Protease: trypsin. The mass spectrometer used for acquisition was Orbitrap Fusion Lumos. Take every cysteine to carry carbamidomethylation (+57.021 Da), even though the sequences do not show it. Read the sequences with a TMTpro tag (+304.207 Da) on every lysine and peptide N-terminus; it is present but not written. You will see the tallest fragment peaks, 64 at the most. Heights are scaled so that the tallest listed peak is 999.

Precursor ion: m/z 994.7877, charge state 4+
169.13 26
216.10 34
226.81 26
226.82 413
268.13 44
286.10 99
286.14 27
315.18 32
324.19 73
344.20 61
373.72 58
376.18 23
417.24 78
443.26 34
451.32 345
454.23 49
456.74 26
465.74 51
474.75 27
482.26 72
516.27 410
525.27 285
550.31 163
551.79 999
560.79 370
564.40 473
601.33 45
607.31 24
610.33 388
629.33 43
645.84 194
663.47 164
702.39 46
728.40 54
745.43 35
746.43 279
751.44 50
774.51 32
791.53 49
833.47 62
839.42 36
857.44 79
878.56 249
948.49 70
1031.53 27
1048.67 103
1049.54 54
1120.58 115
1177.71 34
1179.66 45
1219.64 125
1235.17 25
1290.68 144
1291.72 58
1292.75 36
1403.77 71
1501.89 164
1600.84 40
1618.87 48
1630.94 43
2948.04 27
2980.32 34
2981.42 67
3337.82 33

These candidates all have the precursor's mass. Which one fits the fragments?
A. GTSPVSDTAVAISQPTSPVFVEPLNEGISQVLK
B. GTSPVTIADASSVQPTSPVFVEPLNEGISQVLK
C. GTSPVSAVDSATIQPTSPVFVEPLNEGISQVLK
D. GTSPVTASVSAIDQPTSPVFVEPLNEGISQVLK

(A)
Matched b and y ions: 21 for A, 14 for B, 15 for C and 14 for D.

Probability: 0.90
Assignments:
* 451.32 = y1
* 564.40 = y2
* 663.47 = y3
* 791.53 = y4
* 878.56 = y5
* 1048.67 = y7
* 1177.71 = y8
* 1501.89 = y11
* 751.44 = y11²⁺
* 1630.94 = y12
* 1179.66 = y19²⁺
* 550.31 = b3
* 746.43 = b5
* 833.47 = b6
* 948.49 = b7
* 1049.54 = b8
* 1120.58 = b9
* 1219.64 = b10
* 1290.68 = b11
* 1403.77 = b12
* 1618.87 = b14
* 1235.17 = y20-NH3²⁺
* 1031.53 = b8-H2O
* 1600.84 = b14-H2O
* 268.13 = TSP-H2O internal
* 286.14 = TSP internal
* 344.20 = PVF internal
* 376.18 = FVE internal
* 443.26 = PVFV internal
* 454.23 = EPLN internal
* 482.26 = PTSPV internal
* 629.33 = PTSPVF internal